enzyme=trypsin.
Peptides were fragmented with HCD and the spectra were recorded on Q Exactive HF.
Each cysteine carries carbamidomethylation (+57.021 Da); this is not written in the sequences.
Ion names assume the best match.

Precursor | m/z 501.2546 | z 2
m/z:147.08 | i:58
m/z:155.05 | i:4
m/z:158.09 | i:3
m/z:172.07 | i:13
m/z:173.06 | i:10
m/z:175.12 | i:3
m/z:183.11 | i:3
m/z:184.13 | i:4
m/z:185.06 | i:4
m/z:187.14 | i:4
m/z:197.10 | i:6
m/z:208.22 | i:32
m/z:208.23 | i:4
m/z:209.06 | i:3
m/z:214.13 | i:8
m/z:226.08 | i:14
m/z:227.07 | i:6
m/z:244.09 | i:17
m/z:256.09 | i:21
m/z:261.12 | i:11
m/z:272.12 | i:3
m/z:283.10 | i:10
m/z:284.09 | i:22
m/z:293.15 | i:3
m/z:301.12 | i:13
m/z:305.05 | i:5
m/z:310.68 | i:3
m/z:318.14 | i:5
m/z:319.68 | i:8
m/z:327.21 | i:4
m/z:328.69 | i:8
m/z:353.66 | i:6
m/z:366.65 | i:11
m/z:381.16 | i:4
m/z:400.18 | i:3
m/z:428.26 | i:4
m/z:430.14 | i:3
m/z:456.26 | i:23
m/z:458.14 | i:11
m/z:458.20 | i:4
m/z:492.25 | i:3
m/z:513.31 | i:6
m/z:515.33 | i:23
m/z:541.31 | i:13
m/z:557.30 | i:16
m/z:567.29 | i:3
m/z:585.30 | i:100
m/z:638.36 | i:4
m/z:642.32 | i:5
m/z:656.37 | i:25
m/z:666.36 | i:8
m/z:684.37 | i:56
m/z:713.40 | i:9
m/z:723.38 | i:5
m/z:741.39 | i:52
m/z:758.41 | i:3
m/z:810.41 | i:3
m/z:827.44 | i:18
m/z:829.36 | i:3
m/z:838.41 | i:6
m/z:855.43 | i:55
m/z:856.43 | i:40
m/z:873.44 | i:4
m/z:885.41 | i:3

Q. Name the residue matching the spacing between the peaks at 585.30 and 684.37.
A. Between the peaks lies a gap of 99.07, matching valine (V), for which the residue mass is 99.07.

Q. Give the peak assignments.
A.
  147.08 y1 +Q
  261.12 y2 +N
  318.14 y3 +G
  214.13 b2 +GR
  327.21 b3 +L
  456.26 b4 +E
  585.30 b5 +E
  293.15 b5++
  684.37 b6 +V
  741.39 b7 +G
  855.43 b8 +N
  244.09 y2-NH3
  301.12 y3-NH3
  400.18 y4-NH3
  197.10 b2-NH3
  567.29 b5-H2O
  666.36 b6-H2O
  723.38 b7-H2O
  838.41 b8-NH3
  428.26 a4
  557.30 a5
  656.37 a6
  713.40 a7
  827.44 a8
  492.25 p-H2O++
  172.07 internal GN

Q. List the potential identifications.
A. GRLEEVGNQ (almost certain, 99%)

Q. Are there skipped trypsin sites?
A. After R2; 1 in total.

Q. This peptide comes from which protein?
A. Apolipoprotein E (Apoe, P08226), residues 226 to 234.

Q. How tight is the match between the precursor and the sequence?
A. The error is +0.9 ppm, given a calculated m/z of 501.2542.

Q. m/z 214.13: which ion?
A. Identity of m/z 214.13: b2 - the first 2 residues (GR), charge 1+.